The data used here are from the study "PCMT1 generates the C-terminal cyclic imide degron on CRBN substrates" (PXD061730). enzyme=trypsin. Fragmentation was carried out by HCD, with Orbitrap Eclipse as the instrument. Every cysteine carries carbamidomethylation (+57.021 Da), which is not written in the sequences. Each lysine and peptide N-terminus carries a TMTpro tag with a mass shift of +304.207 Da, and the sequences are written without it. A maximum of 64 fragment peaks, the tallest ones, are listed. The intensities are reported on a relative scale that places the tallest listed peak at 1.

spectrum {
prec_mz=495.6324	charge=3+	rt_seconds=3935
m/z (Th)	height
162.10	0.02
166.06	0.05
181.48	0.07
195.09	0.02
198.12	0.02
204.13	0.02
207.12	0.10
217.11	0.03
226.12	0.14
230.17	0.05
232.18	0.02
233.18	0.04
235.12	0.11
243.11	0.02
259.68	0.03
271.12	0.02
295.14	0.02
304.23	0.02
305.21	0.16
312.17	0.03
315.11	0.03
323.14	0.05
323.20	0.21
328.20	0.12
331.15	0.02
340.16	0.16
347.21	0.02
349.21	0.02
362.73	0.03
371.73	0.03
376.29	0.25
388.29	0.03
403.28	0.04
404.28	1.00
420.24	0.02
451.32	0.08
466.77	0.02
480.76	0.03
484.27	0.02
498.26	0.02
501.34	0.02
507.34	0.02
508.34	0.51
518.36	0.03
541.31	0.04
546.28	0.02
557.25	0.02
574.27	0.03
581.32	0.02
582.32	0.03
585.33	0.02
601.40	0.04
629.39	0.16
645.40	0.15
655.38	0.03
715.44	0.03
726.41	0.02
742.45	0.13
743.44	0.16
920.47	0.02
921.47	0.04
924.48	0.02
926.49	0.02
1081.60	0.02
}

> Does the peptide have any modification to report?
No modification to report.

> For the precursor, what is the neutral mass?
Using (m/z − 1.00728) × 3, the mass is 1483.875 Da.

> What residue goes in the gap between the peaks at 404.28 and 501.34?
The step is 97.06; proline (P) has residue mass 97.05 and matches it.

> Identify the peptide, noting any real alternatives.
VPQNPHGK, probability 99%

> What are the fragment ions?
b(1) 404.28, y(2) 508.34, a(1) 376.29, y(3)++ 323.20, tag ion 305.21, b(3) 629.39, b(4) 743.44, PQN internal 340.16, y(3) 645.40, PQ internal 226.12, y(4) 742.45, PH internal 235.12, PH-CO internal 207.12, y(1) 451.32, y(7)++ 541.31, a(3) 601.40, a(4) 715.44, b(6)-NH3++ 480.76, PQNPH internal 574.27, y(4)++ 371.73, y(7) 1081.60, PQ-CO internal 198.12, y(5)-NH3++ 420.24, HG internal 195.09, y(6)-NH3++ 484.27, b(4)-NH3 726.41, QN internal 243.11, b(2) 501.34

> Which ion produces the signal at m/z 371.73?
m/z 371.73 represents y(4)++, namely the last 4 residues (PHGK), charge 2+.

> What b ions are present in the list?
b1, b2, b3 and b4.